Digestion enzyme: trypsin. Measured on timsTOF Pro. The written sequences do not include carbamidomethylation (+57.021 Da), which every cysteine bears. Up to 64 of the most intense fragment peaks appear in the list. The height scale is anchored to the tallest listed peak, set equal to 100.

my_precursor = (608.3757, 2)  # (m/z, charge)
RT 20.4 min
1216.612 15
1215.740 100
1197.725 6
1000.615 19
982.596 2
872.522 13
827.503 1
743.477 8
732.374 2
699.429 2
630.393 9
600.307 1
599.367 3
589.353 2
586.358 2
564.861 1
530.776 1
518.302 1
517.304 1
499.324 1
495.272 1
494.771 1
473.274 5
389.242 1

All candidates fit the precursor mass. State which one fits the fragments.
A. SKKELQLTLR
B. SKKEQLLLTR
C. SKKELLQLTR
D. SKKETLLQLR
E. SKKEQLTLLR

C: SKKELLQLTR. A count of matched b and y ions gives 8 for A, 6 for B, 10 for C, 5 for D and 5 for E.

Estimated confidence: firm
Annotated peaks: 473.274 -> b4; 499.324 -> internal KKEL; 517.304 -> y4; 564.861 -> y9 2+; 586.358 -> b5; 599.367 -> parent-H2O 2+; 630.393 -> y5; 699.429 -> b6; 743.477 -> y6; 827.503 -> b7; 872.522 -> y7; 982.596 -> y8-H2O; 1000.615 -> y8; 1215.740 -> parent